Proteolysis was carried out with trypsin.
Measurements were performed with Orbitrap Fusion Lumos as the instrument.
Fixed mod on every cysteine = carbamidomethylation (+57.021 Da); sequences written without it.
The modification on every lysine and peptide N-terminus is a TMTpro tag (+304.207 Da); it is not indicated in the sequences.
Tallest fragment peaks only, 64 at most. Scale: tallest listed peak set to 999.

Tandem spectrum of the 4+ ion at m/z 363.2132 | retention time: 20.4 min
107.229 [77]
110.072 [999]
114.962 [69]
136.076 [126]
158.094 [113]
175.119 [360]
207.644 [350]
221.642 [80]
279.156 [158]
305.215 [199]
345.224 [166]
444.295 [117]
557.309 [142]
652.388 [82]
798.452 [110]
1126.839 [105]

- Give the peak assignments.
  175.119  y1
345.224  y3
444.295  y4
652.388  y6
221.642  b1^2
557.309  b2
279.156  b2^2
798.452  b4
158.094  y1-17
110.072  Imm-H
305.215  tag ion

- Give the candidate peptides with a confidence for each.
  HDLQHAVVAR
Match confidence: confident, 99%

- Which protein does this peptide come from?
  Contactin-associated protein-like 2 (Cntnap2, Q9CPW0), residues 148 to 157.

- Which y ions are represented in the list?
  y1, y3, y4 and y6.

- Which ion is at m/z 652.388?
  m/z 652.388 is labelled y6, which refers to the last 6 residues (HAVVAR), charge 1+.

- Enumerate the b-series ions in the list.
  b1, b2 and b4.